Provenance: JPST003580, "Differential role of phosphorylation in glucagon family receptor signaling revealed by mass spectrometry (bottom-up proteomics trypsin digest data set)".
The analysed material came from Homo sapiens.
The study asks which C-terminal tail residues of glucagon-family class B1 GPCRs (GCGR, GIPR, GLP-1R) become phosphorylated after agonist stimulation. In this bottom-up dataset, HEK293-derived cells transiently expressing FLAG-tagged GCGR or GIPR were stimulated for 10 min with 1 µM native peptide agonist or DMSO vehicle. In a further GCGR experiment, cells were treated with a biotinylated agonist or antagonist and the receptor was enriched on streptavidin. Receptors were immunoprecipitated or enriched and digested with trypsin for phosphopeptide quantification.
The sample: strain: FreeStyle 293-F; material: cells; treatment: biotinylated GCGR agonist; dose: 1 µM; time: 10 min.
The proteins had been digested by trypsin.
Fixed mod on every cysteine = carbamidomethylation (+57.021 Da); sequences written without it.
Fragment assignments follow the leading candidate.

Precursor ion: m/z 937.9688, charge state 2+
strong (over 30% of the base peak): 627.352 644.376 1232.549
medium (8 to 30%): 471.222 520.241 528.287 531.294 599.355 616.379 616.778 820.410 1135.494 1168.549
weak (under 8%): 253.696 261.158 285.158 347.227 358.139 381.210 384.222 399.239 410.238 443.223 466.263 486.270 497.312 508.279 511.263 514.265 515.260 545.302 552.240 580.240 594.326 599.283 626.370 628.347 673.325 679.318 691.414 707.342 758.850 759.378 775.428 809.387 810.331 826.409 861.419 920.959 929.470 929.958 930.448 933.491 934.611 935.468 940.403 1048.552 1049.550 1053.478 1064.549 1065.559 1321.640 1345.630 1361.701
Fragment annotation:
mz,ion
935.468,y10
1048.552,y11 +L
358.139,b3 +NEN
471.222,b4 +L
599.283,b5 +Q
826.409,b7 +NL
809.387,b7-17
1049.550,y11 iso1
Peptide matches: {"NENLQNLLCGSGAGVISK picked at isotope +1": 0.60, "NENLQN(deam)LLCGSGAGVISK": 0.10}
Deamidation and a 13C precursor both add about 1 Da.
Observed mass: 1873.923 Da (M+1 peak)